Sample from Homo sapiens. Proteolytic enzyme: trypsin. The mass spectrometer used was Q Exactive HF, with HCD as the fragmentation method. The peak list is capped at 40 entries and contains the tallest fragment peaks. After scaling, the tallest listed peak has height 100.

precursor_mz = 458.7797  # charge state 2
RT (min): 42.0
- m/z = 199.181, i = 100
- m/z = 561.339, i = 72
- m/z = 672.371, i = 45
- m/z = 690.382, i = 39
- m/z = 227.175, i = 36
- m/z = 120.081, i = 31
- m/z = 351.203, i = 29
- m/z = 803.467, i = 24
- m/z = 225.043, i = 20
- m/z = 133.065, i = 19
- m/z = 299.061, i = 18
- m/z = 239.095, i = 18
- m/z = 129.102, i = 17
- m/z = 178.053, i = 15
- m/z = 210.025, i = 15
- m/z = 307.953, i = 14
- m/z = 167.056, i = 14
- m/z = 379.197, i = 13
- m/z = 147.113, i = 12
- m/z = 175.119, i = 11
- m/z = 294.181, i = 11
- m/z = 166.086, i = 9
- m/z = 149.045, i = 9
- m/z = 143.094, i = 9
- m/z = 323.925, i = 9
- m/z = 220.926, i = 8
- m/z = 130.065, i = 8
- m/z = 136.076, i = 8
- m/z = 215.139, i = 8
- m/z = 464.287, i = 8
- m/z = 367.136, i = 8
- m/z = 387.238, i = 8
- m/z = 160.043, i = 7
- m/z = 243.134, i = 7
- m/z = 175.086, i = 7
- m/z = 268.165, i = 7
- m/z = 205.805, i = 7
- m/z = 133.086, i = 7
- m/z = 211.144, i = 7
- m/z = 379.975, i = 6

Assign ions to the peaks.
120.081 [imm F], 129.102 [y1-H2O], 147.113 [y1], 199.181 [a2], 211.144 [internal PL], 215.139 [internal LE-CO], 227.175 [b2], 243.134 [internal LE], 268.165 [internal PLG], 294.181 [y2], 351.203 [y3], 464.287 [y4], 561.339 [y5], 672.371 [y6-H2O], 690.382 [y6], 803.467 [y7]

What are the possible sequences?
LLEPLGFK, secure

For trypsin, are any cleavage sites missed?
No site was missed.

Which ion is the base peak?
The ion at m/z 199.181 is a2, corresponding to the first 2 residues (LL), charge 1+, minus CO.